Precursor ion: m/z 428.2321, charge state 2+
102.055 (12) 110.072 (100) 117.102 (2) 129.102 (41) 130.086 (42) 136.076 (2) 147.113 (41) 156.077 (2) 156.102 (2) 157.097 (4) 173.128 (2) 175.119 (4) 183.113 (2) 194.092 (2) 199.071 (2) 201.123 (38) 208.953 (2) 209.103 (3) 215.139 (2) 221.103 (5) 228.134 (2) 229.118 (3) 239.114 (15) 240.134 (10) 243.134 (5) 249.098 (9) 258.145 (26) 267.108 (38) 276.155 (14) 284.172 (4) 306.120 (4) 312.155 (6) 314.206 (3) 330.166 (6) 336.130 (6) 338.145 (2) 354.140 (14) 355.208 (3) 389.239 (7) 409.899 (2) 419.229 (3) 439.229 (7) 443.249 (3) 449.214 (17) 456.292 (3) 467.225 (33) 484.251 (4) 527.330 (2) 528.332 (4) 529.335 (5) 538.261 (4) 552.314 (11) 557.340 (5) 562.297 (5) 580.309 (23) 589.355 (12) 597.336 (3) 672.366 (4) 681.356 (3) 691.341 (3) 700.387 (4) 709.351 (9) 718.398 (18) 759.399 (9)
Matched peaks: 110.072 H immonium | 130.086 y1-NH3 | 129.102 y1-H2O | 147.113 y1 | 267.108 b2 | 201.123 int. SL | 467.225 b4 | 258.145 y2-H2O | 580.309 b5 | 718.398 y6 | 449.214 b4-H2O | 239.114 a2 | 276.155 y2 | 354.140 b3 | 589.355 y5 | 102.055 E immonium | 552.314 a5 | 249.098 b2-H2O | 709.351 b6 | 389.239 y3 | 439.229 a4 | 312.155 int. ESL-H2O | 336.130 b3-H2O | 330.166 int. ESL | 243.134 int. LE | 562.297 b5-H2O | 700.387 y6-H2O | 691.341 b6-H2O | 419.229 prec-H2O^2 | 681.356 a6 | 443.249 int. ESLL | 314.206 int. SLL | 183.113 int. SL-H2O | 173.128 int. SL-CO | 215.139 int. LE-CO
Best match: HESLLEK, probability 0.99
Mods: none
Elemental formula: C37H62N10O13
Monoisotopic mass: 854.4498 Da
Mass error: -0.2 ppm
Share of listed intensity explained: 85%
Backbone bonds with an ion: 6 of 6
Measured neutral mass: 854.450 Da
Residues whose order the peaks leave open: none

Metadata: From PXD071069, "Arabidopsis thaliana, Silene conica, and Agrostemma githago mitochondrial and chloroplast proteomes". Enzymatic digestion was performed using trypsin. Spectra were acquired by HCD fragmentation; the instrument was Q Exactive HF.